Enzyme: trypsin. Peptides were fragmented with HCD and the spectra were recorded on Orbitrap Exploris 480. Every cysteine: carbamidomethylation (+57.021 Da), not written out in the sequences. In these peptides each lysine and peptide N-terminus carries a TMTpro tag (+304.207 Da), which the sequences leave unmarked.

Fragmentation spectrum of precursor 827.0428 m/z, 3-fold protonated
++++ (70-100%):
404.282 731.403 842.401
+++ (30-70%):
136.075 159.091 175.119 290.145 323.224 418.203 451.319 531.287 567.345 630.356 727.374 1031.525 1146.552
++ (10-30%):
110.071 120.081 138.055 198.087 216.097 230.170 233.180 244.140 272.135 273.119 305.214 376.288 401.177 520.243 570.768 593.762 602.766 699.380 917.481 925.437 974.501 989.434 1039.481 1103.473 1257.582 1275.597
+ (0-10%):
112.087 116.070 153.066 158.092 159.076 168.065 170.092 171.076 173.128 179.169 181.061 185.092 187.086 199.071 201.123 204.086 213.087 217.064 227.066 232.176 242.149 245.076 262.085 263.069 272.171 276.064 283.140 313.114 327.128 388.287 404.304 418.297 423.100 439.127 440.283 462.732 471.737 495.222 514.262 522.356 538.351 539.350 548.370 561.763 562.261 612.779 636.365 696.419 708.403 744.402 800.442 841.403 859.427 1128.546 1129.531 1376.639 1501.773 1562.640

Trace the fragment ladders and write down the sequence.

The precursor has m/z 827.0428 and charge 3+, which gives a neutral mass of 2478.107 Da.

y ions, from the C-terminus, starting at water plus a proton (19.018):
y1 175.119: +156.101 = R
y2 290.145: +115.026 = a gap consistent with D
y3 418.203: +128.058 = Q
y4 531.287: +113.084 = L/I
y5 630.356: +99.069 = V
y6 731.403: +101.047 = T
y7 917.481: +186.078 = W
y8 974.501: +57.020 = G
y9 1031.525: +57.024 = G
y10 1146.552: +115.027 = a gap consistent with D
y11 1275.597: +129.045 = E
y12 1376.639: +101.042 = T
Delta (MH+ - last y): 1102.47 = an unresolved gap

b ions: N-terminus first, starting mass one proton (1.007):
b1 404.282: +403.275 = V with the terminal +304.21
b2 567.345: +163.063 = Y
b3 727.374: +160.029 = C(+57.02)
b4 842.401: +115.027 = D
b5 989.434: +147.033 = M(+15.99)
b6 1103.473: +114.039 = N
b 1562.640: +459.167 = an unresolved gap

So far the sequence reads VYCDM[Oxidation]NTE[gap 115.027]GGWTVLQ[gap 115.026]R, with masses in place of the unread parts. Each L may be isoleucine.

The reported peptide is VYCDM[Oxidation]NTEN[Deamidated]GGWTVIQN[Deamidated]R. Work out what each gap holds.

115.027 Da is N[Deamidated], whose residues add up to 115.027.
115.026 Da is N[Deamidated], whose residues add up to 115.027.
Whole peptide: calculated 2478.112 Da, measured 2478.107.

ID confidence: firm
Peak labels:
175.119 y1
290.145 y2
418.203 y3
531.287 y4
630.356 y5
731.403 y6
917.481 y7
974.501 y8
1031.525 y9
1146.552 y10
1275.597 y11
1376.639 y12
404.282 b1
567.345 b2
727.374 b3
842.401 b4
989.434 b5
1103.473 b6
1562.640 b11
158.092 y1-NH3
272.135 y2-H2O
273.119 y2-NH3
401.177 y3-NH3
514.262 y4-NH3
1128.546 y10-H2O
1129.531 y10-NH3
1257.582 y11-H2O
925.437 b5-CH4SO
1039.481 b6-CH4SO
376.288 a1
539.350 a2
699.380 a3
173.128 internal-TV-CO
198.087 internal-NT-H2O
201.123 internal-TV
216.097 internal-NT
227.066 internal-EN[Deamidated]-H2O
242.149 internal-IQ
245.076 internal-EN[Deamidated]
262.085 internal-M[Oxidation]N
263.069 internal-DM[Oxidation]
276.064 internal-CD
423.100 internal-CDM[Oxidation]
439.127 internal-YCD
112.087 imm R-NH3
136.075 imm Y
159.091 imm W
305.214 tag ion